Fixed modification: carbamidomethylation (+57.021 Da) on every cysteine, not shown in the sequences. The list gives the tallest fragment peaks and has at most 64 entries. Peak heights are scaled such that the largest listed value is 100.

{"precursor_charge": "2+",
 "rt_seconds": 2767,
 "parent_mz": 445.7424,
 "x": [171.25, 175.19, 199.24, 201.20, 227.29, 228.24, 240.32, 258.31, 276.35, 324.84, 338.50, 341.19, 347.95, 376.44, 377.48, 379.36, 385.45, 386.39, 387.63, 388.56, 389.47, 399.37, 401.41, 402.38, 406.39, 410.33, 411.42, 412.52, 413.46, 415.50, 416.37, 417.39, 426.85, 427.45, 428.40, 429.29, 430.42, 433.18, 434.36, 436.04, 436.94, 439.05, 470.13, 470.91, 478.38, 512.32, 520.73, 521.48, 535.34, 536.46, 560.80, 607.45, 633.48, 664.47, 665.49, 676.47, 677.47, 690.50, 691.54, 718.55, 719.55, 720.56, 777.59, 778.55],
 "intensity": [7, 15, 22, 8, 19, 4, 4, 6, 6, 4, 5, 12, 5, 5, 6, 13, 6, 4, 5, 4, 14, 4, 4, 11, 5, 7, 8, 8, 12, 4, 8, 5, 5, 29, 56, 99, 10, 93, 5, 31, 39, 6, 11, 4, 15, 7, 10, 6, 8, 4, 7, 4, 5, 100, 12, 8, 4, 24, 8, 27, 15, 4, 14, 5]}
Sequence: ILGEVGM(+15.99)R (prob. 0.99)
Modifications: oxidation on M7; Formula: C37H67N11O12S; Monoisotopic mass: 889.4691 Da; Mass error: +1.2 ppm; Matched intensity: 31%; Cleavages seen: 6 of 7; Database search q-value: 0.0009; Source protein: Peroxidasin homolog (PXDN, Q92626); Residues: 1038-1045; Protein's organism: Homo sapiens
Fragment annotation: 664.47 = y(6) | 436.94 = p-18^2+ | 199.24 = a(2) | 227.29 = b(2) | 175.19 = y(1) | 478.38 = y(4) | 389.47 = y(7)^2+ | 777.59 = y(7) | 379.36 = y(3) | 665.49 = y(6) 13C | 413.46 = b(4) | 778.55 = y(7) 13C | 607.45 = y(5)

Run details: The sample is from Homo sapiens. Sample conditions: material: carotid atherosclerotic plaque tissue; clinical group: carotid atherosclerosis; method: SDS-PAGE in-gel tryptic digest, label-free LC-MS/MS; fraction: gel band 3. The sample was digested using trypsin. The experiment used CID for fragmentation. Low-resolution MS/MS; allow 0.5 m/z on fragment masses.